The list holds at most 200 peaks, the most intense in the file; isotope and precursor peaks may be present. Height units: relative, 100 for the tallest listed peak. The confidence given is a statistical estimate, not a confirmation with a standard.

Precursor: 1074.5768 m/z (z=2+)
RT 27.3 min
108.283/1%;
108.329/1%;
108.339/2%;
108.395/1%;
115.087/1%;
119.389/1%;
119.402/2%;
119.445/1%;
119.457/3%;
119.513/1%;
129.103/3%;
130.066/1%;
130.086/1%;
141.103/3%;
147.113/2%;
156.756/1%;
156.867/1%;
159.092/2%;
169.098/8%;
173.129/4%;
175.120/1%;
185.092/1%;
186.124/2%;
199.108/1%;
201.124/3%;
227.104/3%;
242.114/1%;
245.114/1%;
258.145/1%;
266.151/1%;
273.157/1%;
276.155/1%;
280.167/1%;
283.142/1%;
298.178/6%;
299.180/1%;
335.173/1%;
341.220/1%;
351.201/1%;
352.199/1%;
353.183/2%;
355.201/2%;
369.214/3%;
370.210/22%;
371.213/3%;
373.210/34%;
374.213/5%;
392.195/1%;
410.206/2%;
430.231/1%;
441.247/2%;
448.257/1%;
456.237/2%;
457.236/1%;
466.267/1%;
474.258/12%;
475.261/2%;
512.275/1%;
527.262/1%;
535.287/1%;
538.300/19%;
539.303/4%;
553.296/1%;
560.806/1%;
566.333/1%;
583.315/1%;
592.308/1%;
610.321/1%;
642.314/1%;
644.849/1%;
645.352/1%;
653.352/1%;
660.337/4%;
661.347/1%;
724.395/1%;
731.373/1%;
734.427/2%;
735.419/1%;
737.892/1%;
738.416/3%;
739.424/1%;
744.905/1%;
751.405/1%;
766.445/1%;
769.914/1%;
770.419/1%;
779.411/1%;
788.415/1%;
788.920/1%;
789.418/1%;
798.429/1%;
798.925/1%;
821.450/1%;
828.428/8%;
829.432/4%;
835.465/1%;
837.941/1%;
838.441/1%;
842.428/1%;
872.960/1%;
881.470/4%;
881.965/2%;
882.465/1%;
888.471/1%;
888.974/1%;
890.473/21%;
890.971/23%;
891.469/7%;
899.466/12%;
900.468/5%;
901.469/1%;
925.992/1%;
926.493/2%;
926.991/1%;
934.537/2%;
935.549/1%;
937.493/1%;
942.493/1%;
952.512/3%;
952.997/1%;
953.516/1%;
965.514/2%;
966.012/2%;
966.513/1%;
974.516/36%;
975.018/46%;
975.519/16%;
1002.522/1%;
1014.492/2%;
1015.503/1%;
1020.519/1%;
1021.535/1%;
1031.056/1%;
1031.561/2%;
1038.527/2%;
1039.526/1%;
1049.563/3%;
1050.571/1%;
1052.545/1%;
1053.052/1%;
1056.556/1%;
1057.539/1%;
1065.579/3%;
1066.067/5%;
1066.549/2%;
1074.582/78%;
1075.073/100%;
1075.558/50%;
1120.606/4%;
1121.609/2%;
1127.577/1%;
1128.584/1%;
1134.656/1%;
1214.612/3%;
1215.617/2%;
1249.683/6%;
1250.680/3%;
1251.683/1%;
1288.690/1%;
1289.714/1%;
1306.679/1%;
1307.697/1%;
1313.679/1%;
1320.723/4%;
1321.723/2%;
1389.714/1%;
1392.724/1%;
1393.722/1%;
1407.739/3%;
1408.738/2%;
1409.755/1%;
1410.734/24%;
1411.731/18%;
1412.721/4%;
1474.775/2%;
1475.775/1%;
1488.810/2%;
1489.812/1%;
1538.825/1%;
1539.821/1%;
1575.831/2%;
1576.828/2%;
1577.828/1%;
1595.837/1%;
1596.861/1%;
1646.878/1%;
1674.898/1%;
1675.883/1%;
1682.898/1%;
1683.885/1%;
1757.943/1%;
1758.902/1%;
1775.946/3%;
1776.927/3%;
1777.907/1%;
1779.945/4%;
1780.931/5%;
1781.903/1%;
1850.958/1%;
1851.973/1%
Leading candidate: SLPAPSGKPVSLDAPAWTPEK [very strong]
Formula: C98H154N24O30
Monoisotopic mass: 2147.1263 Da
Matched intensity: 69%
Protein match: Peptidase, M16 family (DVU_1430, Q72C54)
Position in protein: 668-688
Protein's organism: Nitratidesulfovibrio vulgaris
Neutral mass: 2147.139 Da
Peak assignments: 129.103 -> y1-H2O | 130.086 -> y1-NH3 | 141.103 -> PA-CO internal | 147.113 -> y1 | 159.092 -> W immonium | 169.098 -> PA internal | 173.129 -> a2 | 185.092 -> PS internal | 186.124 -> GK internal | 199.108 -> TP internal | 201.124 -> b2 | 227.104 -> PE internal | 242.114 -> PSG internal | 258.145 -> y2-H2O | 266.151 -> PAP internal | 273.157 -> SGK internal | 276.155 -> y2 | 280.167 -> b3-H2O | 298.178 -> b3 | 299.180 -> b3 iso1 | 341.220 -> a4 | 351.201 -> b4-H2O | 353.183 -> PAPS internal | 355.201 -> y3-H2O | 369.214 -> b4 | 370.210 -> PSGK internal | 371.213 -> PSGK internal iso1 | 373.210 -> y3 | 374.213 -> y3 iso1 | 410.206 -> PAPSG internal | 448.257 -> b5-H2O | 466.267 -> b5 | 474.258 -> y4 | 475.261 -> y4 iso1 | 512.275 -> PVSLD internal | 535.287 -> b6-H2O | 538.300 -> PAPSGK internal | 539.303 -> PAPSGK internal iso1 | 553.296 -> b6 | 566.333 -> PSGKPV internal | 592.308 -> b7-H2O | 610.321 -> b7 | 660.337 -> y5 | 661.347 -> y5 iso1 | 731.373 -> y6 | 738.416 -> b8 | 739.424 -> b8 iso1 | 744.905 -> b16²⁺ | 769.914 -> y14²⁺ | 770.419 -> y14²⁺ iso1 | 798.429 -> y15²⁺ | 798.925 -> y15²⁺ iso1 | 828.428 -> y7 | 829.432 -> y7 iso1 | 835.465 -> b9 | 837.941 -> b17²⁺ | 838.441 -> b17²⁺ iso1 | 881.470 -> y17-H2O²⁺ | 881.965 -> y17-H2O²⁺ iso1 | 882.465 -> y17-H2O²⁺ iso2 | 888.471 -> b18²⁺ | 888.974 -> b18²⁺ iso1 | 890.473 -> y17²⁺ | 890.971 -> y17²⁺ iso1 | 891.469 -> y17²⁺ iso2 | 899.466 -> y8 | 900.468 -> y8 iso1 | 901.469 -> y8 iso2 | 925.992 -> y18²⁺ | 926.493 -> y18²⁺ iso1 | 926.991 -> y18²⁺ iso2 | 934.537 -> b10 | 935.549 -> b10 iso1 | 965.514 -> y19-H2O²⁺ | 966.012 -> y19-H2O²⁺ iso1 | 966.513 -> y19-H2O²⁺ iso2 | 974.516 -> y19²⁺ | 975.018 -> y19²⁺ iso1 | 975.519 -> y19²⁺ iso2 | 1014.492 -> y9 | 1015.503 -> y9 iso1 | 1031.056 -> y20²⁺ | 1031.561 -> y20²⁺ iso1 | 1065.579 -> prec-H2O²⁺ | 1066.067 -> prec-NH3²⁺ | 1074.582 -> prec²⁺ | 1127.577 -> y10 | 1128.584 -> y10 iso1 | 1134.656 -> b12 | 1214.612 -> y11 | 1215.617 -> y11 iso1 | 1249.683 -> b13 | 1250.680 -> b13 iso1 | 1251.683 -> b13 iso2 | 1313.679 -> y12 | 1320.723 -> b14 | 1321.723 -> b14 iso1 | 1392.724 -> y13-H2O | 1393.722 -> y13-H2O iso1 | 1410.734 -> y13 | 1411.731 -> y13 iso1 | 1488.810 -> b16 | 1489.812 -> b16 iso1 | 1538.825 -> y14 | 1539.821 -> y14 iso1 | 1595.837 -> y15 | 1674.898 -> b17 | 1682.898 -> y16 | 1757.943 -> b18-H2O | 1758.902 -> b18-NH3 | 1775.946 -> b18 | 1779.945 -> y17 | 1850.958 -> y18 | 1851.973 -> y18 iso1

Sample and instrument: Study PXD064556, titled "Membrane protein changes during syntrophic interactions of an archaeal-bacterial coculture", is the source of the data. Species in the dataset: Nitratidesulfovibrio vulgaris str. Hildenborough and Methanococcus maripaludis S2. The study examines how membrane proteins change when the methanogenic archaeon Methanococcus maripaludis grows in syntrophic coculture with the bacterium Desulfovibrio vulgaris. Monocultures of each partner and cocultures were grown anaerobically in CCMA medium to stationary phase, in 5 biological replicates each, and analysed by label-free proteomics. Experimental condition: material: whole cells; medium: CCMA medium, anaerobic, 37 °C; time: stationary phase. The peptides result from digestion with trypsin. Instrument and fragmentation method: Orbitrap Exploris 480, HCD.